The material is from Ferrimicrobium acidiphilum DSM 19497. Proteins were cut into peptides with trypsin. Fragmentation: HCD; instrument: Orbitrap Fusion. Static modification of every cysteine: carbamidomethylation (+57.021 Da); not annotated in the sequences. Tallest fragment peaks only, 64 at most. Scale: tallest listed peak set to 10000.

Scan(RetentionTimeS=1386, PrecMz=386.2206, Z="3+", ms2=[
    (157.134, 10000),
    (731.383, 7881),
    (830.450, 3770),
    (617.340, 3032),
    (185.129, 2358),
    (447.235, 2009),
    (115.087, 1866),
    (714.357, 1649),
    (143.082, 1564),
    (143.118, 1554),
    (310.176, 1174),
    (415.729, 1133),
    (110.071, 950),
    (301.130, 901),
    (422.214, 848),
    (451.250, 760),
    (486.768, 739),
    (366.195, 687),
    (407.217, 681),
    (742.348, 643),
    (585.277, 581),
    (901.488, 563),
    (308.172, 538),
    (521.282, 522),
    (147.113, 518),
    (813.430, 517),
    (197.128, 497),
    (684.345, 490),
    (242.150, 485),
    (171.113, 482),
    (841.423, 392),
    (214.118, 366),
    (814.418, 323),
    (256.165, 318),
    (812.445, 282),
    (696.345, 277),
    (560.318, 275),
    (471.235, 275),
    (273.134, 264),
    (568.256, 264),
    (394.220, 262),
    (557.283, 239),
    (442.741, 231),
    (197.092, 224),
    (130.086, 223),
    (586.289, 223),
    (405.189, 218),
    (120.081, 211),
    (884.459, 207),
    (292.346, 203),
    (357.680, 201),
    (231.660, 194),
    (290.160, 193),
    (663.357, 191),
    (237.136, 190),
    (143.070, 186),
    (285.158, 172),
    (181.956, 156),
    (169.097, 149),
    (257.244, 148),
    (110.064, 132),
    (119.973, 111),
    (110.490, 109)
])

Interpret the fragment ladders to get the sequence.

Precursor record: m/z 386.2206 | charge 3+ | neutral mass 1155.640 Da.

y ladder (C-terminus first), start = water + proton (19.018):
y1 147.113: +128.095 = K
y2 310.176: +163.063 = Y
y3 447.235: +137.059 = H
y4 560.318: +113.083 = L/I
y5 617.340: +57.022 = G
y6 731.383: +114.043 = N
y7 830.450: +99.067 = V
y8 901.488: +71.038 = A
The last y ion falls 255.16 short of MH+, which corresponds to a gap that could be R + V

b series, N-terminal residue first, counted from a proton (1.007):
b2 185.129: +184.122 = a gap that could be A + L/I
b3 256.165: +71.036 = A

So far the sequence reads [184.122 Da]AAVNGLHYK, with masses in place of the unread parts. Mass does not tell L from I, so L stands for either.

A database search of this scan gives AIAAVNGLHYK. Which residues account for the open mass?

184.122 = AI (calculated 184.121)
Calculated mass 1155.640 Da; observed 1155.640 Da.

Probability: 99%
Annotation: {"147.113": "y1", "310.176": "y2", "447.235": "y3", "560.318": "y4", "617.340": "y5", "731.383": "y6", "366.195": "y6^2+", "830.450": "y7", "415.729": "y7^2+", "901.488": "y8", "451.250": "y8^2+", "486.768": "y9^2+", "185.129": "b2", "256.165": "b3", "130.086": "y1-17", "714.357": "y6-17", "357.680": "y6-17^2+", "813.430": "y7-17", "407.217": "y7-17^2+", "884.459": "y8-17", "157.134": "a2", "115.087": "internal AA-28", "143.082": "internal AA", "143.118": "internal AV-28", "171.113": "internal AV", "214.118": "internal VN", "242.150": "internal AAV", "273.134": "internal HY-28", "285.158": "internal AVN", "301.130": "internal HY", "308.172": "internal GLH", "422.214": "internal NGLH", "471.235": "internal GLHY", "110.071": "Imm-H"}